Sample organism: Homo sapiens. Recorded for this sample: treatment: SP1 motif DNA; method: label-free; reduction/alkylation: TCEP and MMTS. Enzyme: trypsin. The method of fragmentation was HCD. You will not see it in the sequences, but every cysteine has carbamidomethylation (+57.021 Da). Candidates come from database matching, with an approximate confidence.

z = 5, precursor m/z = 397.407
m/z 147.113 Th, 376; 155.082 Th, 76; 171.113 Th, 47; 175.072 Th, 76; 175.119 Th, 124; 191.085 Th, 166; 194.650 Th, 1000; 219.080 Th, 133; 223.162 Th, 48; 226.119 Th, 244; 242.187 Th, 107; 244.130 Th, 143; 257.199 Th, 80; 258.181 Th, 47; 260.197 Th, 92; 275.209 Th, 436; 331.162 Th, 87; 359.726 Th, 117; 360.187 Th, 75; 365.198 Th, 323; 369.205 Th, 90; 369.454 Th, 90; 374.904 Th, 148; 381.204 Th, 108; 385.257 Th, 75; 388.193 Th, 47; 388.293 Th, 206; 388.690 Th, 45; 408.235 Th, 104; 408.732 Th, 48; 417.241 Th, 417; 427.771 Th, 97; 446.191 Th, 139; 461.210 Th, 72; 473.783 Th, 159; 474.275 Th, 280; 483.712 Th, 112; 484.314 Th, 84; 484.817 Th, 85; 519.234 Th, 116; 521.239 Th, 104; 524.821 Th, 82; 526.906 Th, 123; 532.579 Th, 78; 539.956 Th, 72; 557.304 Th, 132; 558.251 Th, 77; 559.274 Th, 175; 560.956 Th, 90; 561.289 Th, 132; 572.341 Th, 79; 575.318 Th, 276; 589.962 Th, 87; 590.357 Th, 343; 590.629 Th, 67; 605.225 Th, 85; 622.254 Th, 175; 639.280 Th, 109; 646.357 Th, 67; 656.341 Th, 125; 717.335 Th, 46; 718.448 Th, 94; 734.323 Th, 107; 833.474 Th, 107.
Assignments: 147.113 y1, 275.209 y2, 388.293 y3, 194.650 y3²⁺, 590.357 y5, 718.448 y6, 359.726 y6²⁺, 833.474 y7, 417.241 y7²⁺, 473.783 y8²⁺, 560.956 y15³⁺, 589.962 y16³⁺, 360.187 b4, 622.254 b6, 483.712 b9²⁺, 519.234 b10²⁺, 532.579 b15³⁺, 257.199 y2-H2O, 258.181 y2-NH3, 572.341 y5-H2O, 408.235 y7-H2O²⁺, 408.732 y7-NH3²⁺, 558.251 b6-CH4SO, 605.225 b6-NH3, 175.072 int. SS, 242.187 int. LK, 244.130 int. DK, 331.162 int. DKS, 446.191 int. DKSD, 561.289 y15³⁺ isotope
First choice: KSSGM(ox)DKESALDKSDLKK - 99%
Calculated mass: 1981.9990 Da | Backbone bonds with an ion: 12 of 17 | Organism: Homo sapiens | Order taken from the database: K1-S2, M5-D6, K7-S9, S14-D15